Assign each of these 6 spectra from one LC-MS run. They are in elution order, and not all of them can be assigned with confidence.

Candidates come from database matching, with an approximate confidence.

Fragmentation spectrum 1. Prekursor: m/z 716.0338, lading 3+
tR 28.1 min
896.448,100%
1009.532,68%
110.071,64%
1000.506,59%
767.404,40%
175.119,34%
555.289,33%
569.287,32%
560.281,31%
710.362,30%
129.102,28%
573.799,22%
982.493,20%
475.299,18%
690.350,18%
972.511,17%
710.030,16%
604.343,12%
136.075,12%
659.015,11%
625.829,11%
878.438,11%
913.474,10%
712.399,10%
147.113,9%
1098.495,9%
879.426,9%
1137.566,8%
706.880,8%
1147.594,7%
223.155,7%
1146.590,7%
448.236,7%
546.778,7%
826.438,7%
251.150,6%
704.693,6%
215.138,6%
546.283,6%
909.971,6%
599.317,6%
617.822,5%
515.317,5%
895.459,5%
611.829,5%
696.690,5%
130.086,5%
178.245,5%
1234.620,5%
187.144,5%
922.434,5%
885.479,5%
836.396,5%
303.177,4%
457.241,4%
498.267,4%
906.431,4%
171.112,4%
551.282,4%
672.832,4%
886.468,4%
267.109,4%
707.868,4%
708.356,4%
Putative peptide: (+42.01)-ERGITINSSHIEYETAKR
P(correct): 85%
Identified fragments:
896.448,100% = y7
1009.532,68% = y8
110.071,64% = H immonium
1000.506,59% = b9
767.404,40% = y6
175.119,34% = y1
555.289,33% = ?
569.287,32% = b10++
560.281,31% = b10-H2O++
710.362,30% = parent-NH3+++
129.102,28% = ?
573.799,22% = y9++
982.493,20% = b9-H2O
475.299,18% = y4
690.350,18% = b12++
972.511,17% = a9
710.030,16% = parent-H2O+++
604.343,12% = y5
136.075,12% = Y immonium
659.015,11% = y17+++
625.829,11% = b11++
878.438,11% = y7-H2O
913.474,10% = b8
712.399,10% = b6
147.113,9% = ?
1098.495,9% = ?
879.426,9% = y7-NH3
1137.566,8% = b10
706.880,8% = ?
1147.594,7% = y9 13C
223.155,7% = int HI-CO
1146.590,7% = y9
448.236,7% = b8-H2O++
546.778,7% = ?
826.438,7% = b7
251.150,6% = int HI
704.693,6% = ?
215.138,6% = int IT
546.283,6% = ?
909.971,6% = y16++
599.317,6% = b5
617.822,5% = ?
515.317,5% = ?
895.459,5% = b8-H2O
611.829,5% = ?
696.690,5% = ?
130.086,5% = ?
178.245,5% = ?
1234.620,5% = ?
187.144,5% = int IT-CO
922.434,5% = ?
885.479,5% = a8
836.396,5% = b14++
303.177,4% = ?
457.241,4% = b8++
498.267,4% = b4
906.431,4% = ?
171.112,4% = int GI
551.282,4% = ?
672.832,4% = ?
886.468,4% = ?
267.109,4% = ?
707.868,4% = ?
708.356,4% = ?

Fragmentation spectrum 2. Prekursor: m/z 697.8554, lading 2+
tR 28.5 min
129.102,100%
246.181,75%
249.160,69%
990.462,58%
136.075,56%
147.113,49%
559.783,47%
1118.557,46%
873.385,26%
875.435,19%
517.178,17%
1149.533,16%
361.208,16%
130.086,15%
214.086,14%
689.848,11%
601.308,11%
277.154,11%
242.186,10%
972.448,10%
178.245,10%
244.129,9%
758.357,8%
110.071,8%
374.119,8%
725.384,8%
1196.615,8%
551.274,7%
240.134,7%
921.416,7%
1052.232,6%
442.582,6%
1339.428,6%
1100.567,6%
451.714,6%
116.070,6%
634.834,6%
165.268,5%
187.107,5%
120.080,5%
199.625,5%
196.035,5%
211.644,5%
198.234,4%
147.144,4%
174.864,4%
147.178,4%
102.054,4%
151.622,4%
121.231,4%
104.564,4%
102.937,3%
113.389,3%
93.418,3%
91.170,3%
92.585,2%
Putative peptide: YLKDE(+14.02)EEIDVK
P(correct): 30%
Alternatives: YLKDEEE(+14.02)IDVK (confidence 30%); YLKDEE(+14.02)EIDVK (confidence 30%)
The site of the modification is ambiguous.
Identified fragments (top candidate):
129.102,100% = y1-H2O
246.181,75% = y2
249.160,69% = a2
990.462,58% = y8
136.075,56% = Y immonium
147.113,49% = y1
559.783,47% = y9++
1118.557,46% = y9
873.385,26% = ?
875.435,19% = y7
517.178,17% = int DE(+14.02)EE
1149.533,16% = b9
361.208,16% = y3
130.086,15% = y1-NH3
214.086,14% = ?
689.848,11% = ?
601.308,11% = ?
277.154,11% = b2
242.186,10% = int LK
972.448,10% = y8-H2O
178.245,10% = ?
244.129,9% = int KD
758.357,8% = ?
110.071,8% = ?
374.119,8% = ?
725.384,8% = ?
1196.615,8% = ?
551.274,7% = y9-NH3++
240.134,7% = ?
921.416,7% = b7
1052.232,6% = ?
442.582,6% = ?
1339.428,6% = ?
1100.567,6% = ?
451.714,6% = ?
116.070,6% = ?
634.834,6% = ?
165.268,5% = ?
187.107,5% = ?
120.080,5% = ?
199.625,5% = ?
196.035,5% = ?
211.644,5% = ?
198.234,4% = ?
147.144,4% = ?
174.864,4% = ?
147.178,4% = ?
102.054,4% = E immonium
151.622,4% = ?
121.231,4% = ?
104.564,4% = ?
102.937,3% = ?
113.389,3% = ?
93.418,3% = ?
91.170,3% = ?
92.585,2% = ?

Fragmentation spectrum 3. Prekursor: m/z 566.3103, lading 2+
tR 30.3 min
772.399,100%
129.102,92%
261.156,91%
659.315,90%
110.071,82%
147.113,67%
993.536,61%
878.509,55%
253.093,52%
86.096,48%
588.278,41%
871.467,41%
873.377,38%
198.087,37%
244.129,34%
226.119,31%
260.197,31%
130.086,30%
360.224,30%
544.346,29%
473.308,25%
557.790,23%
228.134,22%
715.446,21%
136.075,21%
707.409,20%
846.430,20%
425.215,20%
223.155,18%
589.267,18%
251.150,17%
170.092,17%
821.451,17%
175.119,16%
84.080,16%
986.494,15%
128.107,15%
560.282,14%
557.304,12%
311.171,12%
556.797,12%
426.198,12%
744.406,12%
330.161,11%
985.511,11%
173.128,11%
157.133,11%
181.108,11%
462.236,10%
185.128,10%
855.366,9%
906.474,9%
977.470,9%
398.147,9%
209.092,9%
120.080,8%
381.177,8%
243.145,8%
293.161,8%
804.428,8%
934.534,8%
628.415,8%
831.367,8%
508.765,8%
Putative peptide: QS(-18.01)INYALVNK
P(correct): 90%
Identified fragments:
772.399,100% = b7
129.102,92% = y1-H2O
261.156,91% = y2
659.315,90% = b6
110.071,82% = ?
147.113,67% = y1
993.536,61% = ?
878.509,55% = ?
253.093,52% = ?
86.096,48% = L/I immonium
588.278,41% = b5
871.467,41% = b8
873.377,38% = ?
198.087,37% = b2
244.129,34% = y2-NH3
226.119,31% = ?
260.197,31% = ?
130.086,30% = y1-NH3
360.224,30% = y3
544.346,29% = y5
473.308,25% = y4
557.790,23% = ?
228.134,22% = int IN
715.446,21% = ?
136.075,21% = Y immonium
707.409,20% = y6
846.430,20% = ?
425.215,20% = b4
223.155,18% = ?
589.267,18% = ?
251.150,17% = ?
170.092,17% = a2
821.451,17% = y7
175.119,16% = ?
84.080,16% = K-NH3 immonium
986.494,15% = ?
128.107,15% = ?
560.282,14% = a5
557.304,12% = parent-H2O++
311.171,12% = b3
556.797,12% = ?
426.198,12% = ?
744.406,12% = a7
330.161,11% = ?
985.511,11% = b9
173.128,11% = ?
157.133,11% = int AL-CO
181.108,11% = ?
462.236,10% = int INYA
185.128,10% = int AL
855.366,9% = ?
906.474,9% = ?
977.470,9% = ?
398.147,9% = ?
209.092,9% = ?
120.080,8% = ?
381.177,8% = ?
243.145,8% = y2-H2O
293.161,8% = b3-H2O
804.428,8% = y7-NH3
934.534,8% = y8
628.415,8% = ?
831.367,8% = ?
508.765,8% = ?

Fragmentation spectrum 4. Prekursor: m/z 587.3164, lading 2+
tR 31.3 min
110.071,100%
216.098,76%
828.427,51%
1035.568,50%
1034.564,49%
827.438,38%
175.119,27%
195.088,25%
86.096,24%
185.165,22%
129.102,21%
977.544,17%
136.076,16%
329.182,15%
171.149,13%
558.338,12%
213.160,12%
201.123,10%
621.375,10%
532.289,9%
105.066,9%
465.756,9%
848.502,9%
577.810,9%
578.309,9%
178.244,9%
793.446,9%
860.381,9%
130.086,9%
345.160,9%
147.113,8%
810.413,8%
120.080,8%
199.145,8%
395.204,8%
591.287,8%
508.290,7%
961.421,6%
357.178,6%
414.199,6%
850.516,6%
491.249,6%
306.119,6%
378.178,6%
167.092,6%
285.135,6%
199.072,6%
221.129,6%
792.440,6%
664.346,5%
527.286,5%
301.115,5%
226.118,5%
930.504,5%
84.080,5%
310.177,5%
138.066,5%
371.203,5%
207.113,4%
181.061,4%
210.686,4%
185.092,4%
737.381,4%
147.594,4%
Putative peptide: HGENLLLGYR with an M+2 precursor
P(correct): 99%
Identified fragments:
110.071,100% = H immonium
216.098,76% = ?
828.427,51% = ?
1035.568,50% = y9 13C
1034.564,49% = y9
827.438,38% = ?
175.119,27% = y1
195.088,25% = b2
86.096,24% = L/I immonium
185.165,22% = ?
129.102,21% = ?
977.544,17% = y8
136.076,16% = Y immonium
329.182,15% = ?
171.149,13% = ?
558.338,12% = ?
213.160,12% = ?
201.123,10% = ?
621.375,10% = y5
532.289,9% = ?
105.066,9% = ?
465.756,9% = ?
848.502,9% = y7
577.810,9% = parent-NH3++
578.309,9% = parent-NH3++ 13C
178.244,9% = ?
793.446,9% = ?
860.381,9% = ?
130.086,9% = ?
345.160,9% = ?
147.113,8% = ?
810.413,8% = ?
120.080,8% = ?
199.145,8% = ?
395.204,8% = y3
591.287,8% = ?
508.290,7% = y4
961.421,6% = ?
357.178,6% = int ENL
414.199,6% = int GENL
850.516,6% = ?
491.249,6% = ?
306.119,6% = b3-H2O
378.178,6% = y3-NH3
167.092,6% = a2
285.135,6% = ?
199.072,6% = ?
221.129,6% = ?
792.440,6% = ?
664.346,5% = b6
527.286,5% = ?
301.115,5% = int GEN
226.118,5% = ?
930.504,5% = ?
84.080,5% = ?
310.177,5% = ?
138.066,5% = ?
371.203,5% = ?
207.113,4% = ?
181.061,4% = ?
210.686,4% = ?
185.092,4% = ?
737.381,4% = ?
147.594,4% = ?

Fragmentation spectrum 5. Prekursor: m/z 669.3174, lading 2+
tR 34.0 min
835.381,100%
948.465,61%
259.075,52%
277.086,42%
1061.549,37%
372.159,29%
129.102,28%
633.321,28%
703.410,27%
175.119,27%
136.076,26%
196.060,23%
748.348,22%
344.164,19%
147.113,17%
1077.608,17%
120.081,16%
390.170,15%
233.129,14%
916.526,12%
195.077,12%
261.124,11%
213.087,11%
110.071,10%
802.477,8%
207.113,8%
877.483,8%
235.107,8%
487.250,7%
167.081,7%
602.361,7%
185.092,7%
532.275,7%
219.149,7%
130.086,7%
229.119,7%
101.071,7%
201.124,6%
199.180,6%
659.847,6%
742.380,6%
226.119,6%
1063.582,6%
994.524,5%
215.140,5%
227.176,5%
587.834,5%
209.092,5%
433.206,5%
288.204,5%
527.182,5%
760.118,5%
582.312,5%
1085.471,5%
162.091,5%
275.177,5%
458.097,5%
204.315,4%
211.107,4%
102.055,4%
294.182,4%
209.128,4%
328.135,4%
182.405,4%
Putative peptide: EM(+15.99)ILSDTVE(+14.02)DR
P(correct): 70%
Alternatives: EM(+15.99)ILSDTVED(+14.02)R (confidence 15%)
The site of the modification is ambiguous.
Identified fragments (top candidate):
835.381,100% = y7
948.465,61% = y8
259.075,52% = b2-H2O
277.086,42% = b2
1061.549,37% = y9
372.159,29% = b3-H2O
129.102,28% = ?
633.321,28% = y5
703.410,27% = ?
175.119,27% = y1
136.076,26% = ?
196.060,23% = ?
748.348,22% = y6
344.164,19% = ?
147.113,17% = ?
1077.608,17% = ?
120.081,16% = ?
390.170,15% = b3
233.129,14% = ?
916.526,12% = ?
195.077,12% = ?
261.124,11% = ?
213.087,11% = b2-CH4SO
110.071,10% = ?
802.477,8% = ?
207.113,8% = ?
877.483,8% = ?
235.107,8% = ?
487.250,7% = ?
167.081,7% = ?
602.361,7% = ?
185.092,7% = ?
532.275,7% = y4
219.149,7% = ?
130.086,7% = ?
229.119,7% = ?
101.071,7% = ?
201.124,6% = int LS
199.180,6% = int IL-CO
659.847,6% = ?
742.380,6% = ?
226.119,6% = ?
1063.582,6% = ?
994.524,5% = ?
215.140,5% = ?
227.176,5% = int IL
587.834,5% = ?
209.092,5% = ?
433.206,5% = y3
288.204,5% = ?
527.182,5% = ?
760.118,5% = ?
582.312,5% = ?
1085.471,5% = ?
162.091,5% = ?
275.177,5% = ?
458.097,5% = ?
204.315,4% = ?
211.107,4% = ?
102.055,4% = a1
294.182,4% = ?
209.128,4% = ?
328.135,4% = ?
182.405,4% = ?

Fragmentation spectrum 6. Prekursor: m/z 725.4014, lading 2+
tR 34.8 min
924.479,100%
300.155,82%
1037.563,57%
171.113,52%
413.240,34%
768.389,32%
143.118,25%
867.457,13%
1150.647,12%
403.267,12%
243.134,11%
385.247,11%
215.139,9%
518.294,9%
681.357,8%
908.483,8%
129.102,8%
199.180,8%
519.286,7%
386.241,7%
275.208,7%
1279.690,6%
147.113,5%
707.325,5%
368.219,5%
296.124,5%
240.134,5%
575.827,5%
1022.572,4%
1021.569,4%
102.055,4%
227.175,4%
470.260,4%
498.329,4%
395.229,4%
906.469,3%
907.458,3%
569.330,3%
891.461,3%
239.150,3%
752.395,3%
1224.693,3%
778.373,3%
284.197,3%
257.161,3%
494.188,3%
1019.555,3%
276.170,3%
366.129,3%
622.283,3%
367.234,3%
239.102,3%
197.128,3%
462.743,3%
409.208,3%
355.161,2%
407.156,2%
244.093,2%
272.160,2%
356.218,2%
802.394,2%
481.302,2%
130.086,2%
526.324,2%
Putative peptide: GLLELKDIIKVR, carrying an iron(III) ion in place of three protons (+52.911 Da) at an undetermined site
P(correct): 40%
Identified fragments:
924.479,100% = y7
300.155,82% = ?
1037.563,57% = y8
171.113,52% = b2
413.240,34% = b4
768.389,32% = ?
143.118,25% = a2
867.457,13% = ?
1150.647,12% = ?
403.267,12% = ?
243.134,11% = int LE
385.247,11% = ?
215.139,9% = int LE-CO
518.294,9% = ?
681.357,8% = ?
908.483,8% = ?
129.102,8% = ?
199.180,8% = int LL-CO
519.286,7% = y8++
386.241,7% = ?
275.208,7% = ?
1279.690,6% = y10
147.113,5% = ?
707.325,5% = ?
368.219,5% = ?
296.124,5% = ?
240.134,5% = ?
575.827,5% = ?
1022.572,4% = ?
1021.569,4% = ?
102.055,4% = E immonium
227.175,4% = int LL
470.260,4% = ?
498.329,4% = a5
395.229,4% = b4-H2O
906.469,3% = y7-H2O
907.458,3% = y7-NH3
569.330,3% = ?
891.461,3% = ?
239.150,3% = ?
752.395,3% = ?
1224.693,3% = ?
778.373,3% = y6-H2O
284.197,3% = b3
257.161,3% = y2-NH3
494.188,3% = ?
1019.555,3% = y8-H2O
276.170,3% = ?
366.129,3% = ?
622.283,3% = ?
367.234,3% = ?
239.102,3% = ?
197.128,3% = ?
462.743,3% = y7++
409.208,3% = ?
355.161,2% = ?
407.156,2% = ?
244.093,2% = ?
272.160,2% = ?
356.218,2% = int LLE
802.394,2% = ?
481.302,2% = ?
130.086,2% = ?
526.324,2% = b5

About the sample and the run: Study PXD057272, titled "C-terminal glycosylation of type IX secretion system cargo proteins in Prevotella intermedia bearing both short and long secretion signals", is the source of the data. Taxon: Prevotella intermedia ATCC 25611 = DSM 20706. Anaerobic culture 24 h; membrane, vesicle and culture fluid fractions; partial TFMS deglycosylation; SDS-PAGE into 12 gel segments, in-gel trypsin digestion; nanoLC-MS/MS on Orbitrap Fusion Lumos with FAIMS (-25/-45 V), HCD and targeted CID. The sample: strain: ATCC 25611; medium: brain-heart infusion and tryptic soy broth with hemin, vitamin K and cysteine; time: 24 h growth. Enzymatic digestion was performed using trypsin. The instrument used was Orbitrap Fusion Lumos.